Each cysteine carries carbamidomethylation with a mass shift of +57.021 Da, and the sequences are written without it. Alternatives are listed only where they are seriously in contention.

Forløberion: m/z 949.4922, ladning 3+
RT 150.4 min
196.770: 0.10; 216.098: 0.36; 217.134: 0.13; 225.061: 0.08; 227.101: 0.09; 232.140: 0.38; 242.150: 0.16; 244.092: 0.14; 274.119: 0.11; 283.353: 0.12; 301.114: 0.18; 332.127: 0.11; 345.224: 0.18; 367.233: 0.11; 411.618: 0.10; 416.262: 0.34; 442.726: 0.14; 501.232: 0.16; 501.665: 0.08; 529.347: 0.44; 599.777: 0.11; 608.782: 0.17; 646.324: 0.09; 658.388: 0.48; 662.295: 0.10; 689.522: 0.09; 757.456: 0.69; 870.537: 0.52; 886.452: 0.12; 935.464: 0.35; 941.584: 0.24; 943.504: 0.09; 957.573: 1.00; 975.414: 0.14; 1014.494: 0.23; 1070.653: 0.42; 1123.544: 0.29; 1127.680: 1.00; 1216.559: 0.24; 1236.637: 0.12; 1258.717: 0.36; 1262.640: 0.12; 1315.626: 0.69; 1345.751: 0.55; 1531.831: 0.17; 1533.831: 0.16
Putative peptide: LQGTHYSVQSDVWSMGLSLVELAIGR
Confidence: very high
Modifications: none; Molecular formula: C126H200N34O39S; Bond coverage: 16 of 25; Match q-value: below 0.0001
Annotated peaks: internal QS = 216.098; y2 = 232.140; b2 = 242.150; internal WS = 274.119; y3 = 345.224; y4 = 416.262; y5 = 529.347; b11-H2O++ = 599.777; b11++ = 608.782; y6 = 658.388; y7 = 757.456; y8 = 870.537; y9 = 957.573; b9 = 1014.494; y10 = 1070.653; y11 = 1127.680; b11 = 1216.559; y12 = 1258.717; b12 = 1315.626; y13 = 1345.751; y14 = 1531.831

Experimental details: Biological source: Dicentrarchus labrax. Sample conditions: material: liver; time: 85 days of feeding. Enzyme: trypsin. Instrument for these spectra: Q Exactive.